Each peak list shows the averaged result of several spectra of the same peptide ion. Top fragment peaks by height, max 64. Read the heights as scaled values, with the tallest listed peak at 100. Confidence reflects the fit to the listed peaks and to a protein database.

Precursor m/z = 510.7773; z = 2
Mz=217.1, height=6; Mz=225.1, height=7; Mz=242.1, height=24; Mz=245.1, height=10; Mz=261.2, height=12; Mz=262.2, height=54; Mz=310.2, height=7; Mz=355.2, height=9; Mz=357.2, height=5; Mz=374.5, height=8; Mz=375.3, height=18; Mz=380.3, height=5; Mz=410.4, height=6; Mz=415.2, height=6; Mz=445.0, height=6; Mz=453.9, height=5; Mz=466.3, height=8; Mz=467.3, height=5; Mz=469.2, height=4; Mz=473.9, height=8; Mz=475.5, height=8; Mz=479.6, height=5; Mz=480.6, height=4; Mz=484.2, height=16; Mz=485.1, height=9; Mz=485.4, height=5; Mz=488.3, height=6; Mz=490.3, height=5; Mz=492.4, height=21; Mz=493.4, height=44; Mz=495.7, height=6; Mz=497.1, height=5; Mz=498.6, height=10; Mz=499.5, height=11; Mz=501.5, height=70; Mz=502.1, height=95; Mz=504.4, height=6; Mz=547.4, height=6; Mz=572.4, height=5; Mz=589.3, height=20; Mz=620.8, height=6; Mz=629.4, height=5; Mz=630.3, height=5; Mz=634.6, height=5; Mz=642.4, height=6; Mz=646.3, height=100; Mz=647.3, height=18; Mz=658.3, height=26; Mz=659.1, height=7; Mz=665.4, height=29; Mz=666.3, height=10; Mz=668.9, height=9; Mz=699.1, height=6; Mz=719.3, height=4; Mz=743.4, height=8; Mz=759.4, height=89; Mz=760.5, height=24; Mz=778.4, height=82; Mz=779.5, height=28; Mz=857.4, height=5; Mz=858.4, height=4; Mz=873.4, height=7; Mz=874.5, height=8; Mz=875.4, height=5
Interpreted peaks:
261.2 y2 +NK
589.3 y5 +SQL
646.3 y6 +G
759.4 y7 +L
873.4 y8 +N
262.2 b2 +FN
375.3 b3 +L
874.5 b8
245.1 b2-NH3
415.2 b4-NH3
743.4 b7-NH3
857.4 b8-NH3
501.5 prec-H2O^2
875.4 b8 13C
Peptide call: FNLGSQLNK [confident, 99%]
Mods: none; Chemical formula: C45H73N13O14

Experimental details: The specimen is from Schizosaccharomyces pombe. The experiment used CID for fragmentation. The fragment scans are low resolution (about ±0.5 m/z).